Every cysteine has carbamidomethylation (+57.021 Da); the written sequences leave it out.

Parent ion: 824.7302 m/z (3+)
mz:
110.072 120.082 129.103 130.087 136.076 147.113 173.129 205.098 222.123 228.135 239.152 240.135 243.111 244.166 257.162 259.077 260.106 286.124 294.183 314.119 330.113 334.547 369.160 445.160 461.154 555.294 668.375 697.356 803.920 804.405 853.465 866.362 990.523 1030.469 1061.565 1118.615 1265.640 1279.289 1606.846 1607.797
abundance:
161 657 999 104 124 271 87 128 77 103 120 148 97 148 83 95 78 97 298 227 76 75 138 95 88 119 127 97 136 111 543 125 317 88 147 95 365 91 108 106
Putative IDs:
#1 KQMAM[+15.9949]MEPMIGFAHGQINFFK [40%]
#2 KQMAMM[+15.9949]EPMIGFAHGQINFFK [40%]
#3 KQM[+15.9949]AMMEPMIGFAHGQINFFK [20%]
The peaks do not settle the modification site.
From protein: DCC-interacting protein 13-beta (APPL2, Q8NEU8); Species: Homo sapiens; Observed mass: 2471.169 Da
Assignments for the first candidate:
mz,ion
147.113,y1 +K
294.183,y2 +F
555.294,y4 +NF
668.375,y5 +I
853.465,y7 +GQ
990.523,y8 +H
1061.565,y9 +A
1265.640,y11 +GF
1606.846,y14 +PMI
803.920,y14++
257.162,b2 +KQ
369.160,b6++
866.362,b7 +E
129.103,y1-H2O
130.087,y1-NH3
239.152,b2-H2O
240.135,b2-NH3
205.098,internal GF
228.135,internal IN
260.106,internal QM
110.072,Imm-H
120.082,Imm-F

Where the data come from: Sampled organism(s): Homo sapiens. Proteolysis was carried out with trypsin. For these spectra the fragmentation method was HCD.